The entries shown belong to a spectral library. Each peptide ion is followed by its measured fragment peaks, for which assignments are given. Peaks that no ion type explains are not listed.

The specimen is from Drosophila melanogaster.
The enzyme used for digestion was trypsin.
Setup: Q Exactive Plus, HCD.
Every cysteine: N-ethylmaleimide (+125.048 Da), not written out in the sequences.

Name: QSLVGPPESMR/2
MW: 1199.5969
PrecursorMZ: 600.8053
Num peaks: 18
84.045 15 E-H2O immonium
86.097 71 L/I immonium
101.071 18 a(1)
102.055 10 E immonium
175.119 27 y(1)
198.087 15 b(2)-H2O
216.098 21 b(2)
311.171 16 b(3)-H2O
312.155 11 b(3)-NH3
329.182 25 b(3)
358.674 11 y(6)²⁺
410.240 11 b(4)-H2O
591.800 54 precursor-H2O²⁺
619.287 9 y(5)
716.339 43 y(6)
773.361 100 y(7)
872.429 34 y(8)
985.510 17 y(9)
Confidence: 99%

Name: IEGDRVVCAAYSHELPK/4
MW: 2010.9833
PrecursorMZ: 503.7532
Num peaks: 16
147.113 24 y(1)
215.139 66 a(2)
243.134 29 b(2)
244.166 84 y(2)
312.179 19 y(5)²⁺
357.250 20 y(3)
437.227 27 y(7)²⁺
590.627 100 y(15)³⁺
622.294 20 y(10)²⁺
623.352 25 y(5)
633.641 92 y(16)³⁺
710.383 57 y(6)
763.857 29 b(13)²⁺
828.376 27 b(14)²⁺
873.447 53 y(7)
944.483 22 y(8)
Confidence: 99%

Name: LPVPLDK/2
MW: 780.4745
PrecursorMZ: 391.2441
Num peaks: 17
70.066 31 P immonium
72.082 19 V immonium
84.081 30 K-NH3 immonium
86.097 100 L/I immonium
129.103 29 y(1)-H2O
130.087 7 y(1)-NH3
147.113 11 y(1)
169.134 17 int PV-CO
183.149 10 a(2)
197.129 14 int PV
211.144 14 b(2)
262.140 5 y(2)
326.171 5 int PLD
334.703 31 y(6)²⁺
472.277 33 y(4)
571.348 7 y(5)
668.399 12 y(6)
Confidence: 98%

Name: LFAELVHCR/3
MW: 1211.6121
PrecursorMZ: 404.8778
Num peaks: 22
86.097 100 L/I immonium
110.072 8 H immonium
120.081 37 F immonium
173.092 6 int AE-CO
175.119 4 y(1)
191.118 8 int FA-CO
201.087 8 int AE
219.113 9 int FA
233.165 16 a(2)
270.621 6 y(3)²⁺
314.171 5 int AEL
348.156 5 int FAE
350.219 4 int LVH
376.698 7 y(5)²⁺
403.176 5 y(2)
432.214 6 y(6)-H2O²⁺
476.737 9 y(7)²⁺
540.235 15 y(3)
550.270 4 y(8)²⁺
639.304 15 y(4)
752.388 12 y(5)
881.430 7 y(6)
Confidence: 99%